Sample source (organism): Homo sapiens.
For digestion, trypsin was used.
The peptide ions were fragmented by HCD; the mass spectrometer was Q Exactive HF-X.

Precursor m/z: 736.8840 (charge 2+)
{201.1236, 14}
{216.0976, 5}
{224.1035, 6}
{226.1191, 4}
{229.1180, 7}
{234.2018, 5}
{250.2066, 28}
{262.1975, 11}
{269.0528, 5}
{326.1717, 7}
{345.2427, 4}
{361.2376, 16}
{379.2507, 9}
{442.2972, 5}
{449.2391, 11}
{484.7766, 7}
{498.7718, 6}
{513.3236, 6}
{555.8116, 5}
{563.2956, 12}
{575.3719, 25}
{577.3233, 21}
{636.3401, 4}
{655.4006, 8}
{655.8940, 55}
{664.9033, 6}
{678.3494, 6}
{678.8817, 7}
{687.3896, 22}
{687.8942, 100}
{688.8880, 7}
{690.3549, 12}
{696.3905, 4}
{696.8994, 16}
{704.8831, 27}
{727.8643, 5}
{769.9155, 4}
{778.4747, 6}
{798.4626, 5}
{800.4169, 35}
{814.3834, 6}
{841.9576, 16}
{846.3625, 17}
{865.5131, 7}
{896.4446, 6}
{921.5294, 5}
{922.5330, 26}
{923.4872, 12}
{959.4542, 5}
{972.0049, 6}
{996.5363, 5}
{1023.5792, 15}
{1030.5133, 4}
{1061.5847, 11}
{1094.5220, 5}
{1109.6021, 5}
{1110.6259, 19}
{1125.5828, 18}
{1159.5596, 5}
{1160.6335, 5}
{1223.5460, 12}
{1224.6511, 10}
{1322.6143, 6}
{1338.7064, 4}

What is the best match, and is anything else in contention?
R[Label:13C(6)]VPAM[Oxidation]PGS[Phospho]PVEVK[Label:2H(4)] (very strong, 99%)

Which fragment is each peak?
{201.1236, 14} int. VE-CO
{216.0976, 5} n/a
{224.1035, 6} n/a
{226.1191, 4} n/a
{229.1180, 7} int. VE
{234.2018, 5} a2
{250.2066, 28} y2
{262.1975, 11} b2
{269.0528, 5} n/a
{326.1717, 7} int. PVE
{345.2427, 4} n/a
{361.2376, 16} y3-H2O
{379.2507, 9} y3
{442.2972, 5} n/a
{449.2391, 11} b9-H3PO4^2
{484.7766, 7} n/a
{498.7718, 6} b10-H3PO4^2
{513.3236, 6} b5-CH4SO
{555.8116, 5} n/a
{563.2956, 12} b11-H3PO4^2
{575.3719, 25} y5
{577.3233, 21} b5
{636.3401, 4} n/a
{655.4006, 8} n/a
{655.8940, 55} n/a
{664.9033, 6} n/a
{678.3494, 6} n/a
{678.8817, 7} n/a
{687.3896, 22} n/a
{687.8942, 100} prec-H3PO4^2
{688.8880, 7} n/a
{690.3549, 12} n/a
{696.3905, 4} n/a
{696.8994, 16} n/a
{704.8831, 27} prec-CH4SO^2
{727.8643, 5} n/a
{769.9155, 4} n/a
{778.4747, 6} n/a
{798.4626, 5} y8-H3PO4
{800.4169, 35} b8-H3PO4
{814.3834, 6} n/a
{841.9576, 16} n/a
{846.3625, 17} n/a
{865.5131, 7} n/a
{896.4446, 6} y8
{921.5294, 5} n/a
{922.5330, 26} n/a
{923.4872, 12} n/a
{959.4542, 5} n/a
{972.0049, 6} n/a
{996.5363, 5} b10-H3PO4
{1023.5792, 15} n/a
{1030.5133, 4} b10-CH4SO
{1061.5847, 11} n/a
{1094.5220, 5} b10
{1109.6021, 5} n/a
{1110.6259, 19} n/a
{1125.5828, 18} b11-H3PO4
{1159.5596, 5} b11-CH4SO
{1160.6335, 5} n/a
{1223.5460, 12} n/a
{1224.6511, 10} b12-H3PO4
{1322.6143, 6} n/a
{1338.7064, 4} n/a

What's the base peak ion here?
m/z: 687.8942 | Ion: prec-H3PO4^2 | Description: the whole peptide after loss of phosphoric acid

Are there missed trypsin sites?
No, none.

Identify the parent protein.
Protein CBFA2T2 (CBFA2T2, O43439), residues 26 to 38.

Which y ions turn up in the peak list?
y2, y3, y5 and y8.